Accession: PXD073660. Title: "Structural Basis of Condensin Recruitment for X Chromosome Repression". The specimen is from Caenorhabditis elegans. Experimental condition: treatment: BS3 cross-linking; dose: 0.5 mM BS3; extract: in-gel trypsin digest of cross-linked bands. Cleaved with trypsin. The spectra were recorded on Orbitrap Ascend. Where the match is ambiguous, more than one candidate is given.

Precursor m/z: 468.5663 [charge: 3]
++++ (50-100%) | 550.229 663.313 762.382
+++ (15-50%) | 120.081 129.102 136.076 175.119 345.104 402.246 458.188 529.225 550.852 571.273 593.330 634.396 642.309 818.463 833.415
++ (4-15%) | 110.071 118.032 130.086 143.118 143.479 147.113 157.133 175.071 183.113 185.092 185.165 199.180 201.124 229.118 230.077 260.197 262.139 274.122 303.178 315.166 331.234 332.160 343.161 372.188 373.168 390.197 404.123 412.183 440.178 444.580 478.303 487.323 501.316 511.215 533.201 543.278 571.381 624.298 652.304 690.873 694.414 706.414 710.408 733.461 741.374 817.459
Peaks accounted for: [(663.313, "y5+"), (550.229, "y4+"), (762.382, "y6+"), (458.188, "b5+"), (345.104, "internal-N(deam)GGD"), (642.309, "b7+"), (129.102, "y1-H2O+"), (571.273, "b6+"), (833.415, "y7+"), (147.113, "y1+"), (130.086, "y1-NH3+"), (390.197, "y3+"), (373.168, "y3-NH3+"), (229.118, "b2+"), (262.139, "y2+"), (201.124, "a2+"), (440.178, "b5-H2O+"), (543.278, "a6+"), (332.160, "y5++"), (404.123, "internal-C(cam)QD"), (372.188, "y3-H2O+"), (315.166, "a4+"), (533.201, "y4-NH3+"), (343.161, "b4+"), (274.122, "internal-LC(cam)"), (230.077, "internal-N(deam)GG"), (624.298, "b7-H2O+"), (741.374, "b8+")]
Match: LN(deam)GGDIAVLC(cam)QDK
Chance of being right: 0.98
Alternative assignments: n/a
Calculated mass: 1402.6762 Da | Share of listed intensity explained: 57% | Backbone bonds with an ion: 10 of 12 | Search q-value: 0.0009 | From protein: Mitotic chromosome and X-chromosome-associated protein mix-1 (mix-1, Q09591) | Residues: 1186-1198 | Protein's organism: Caenorhabditis elegans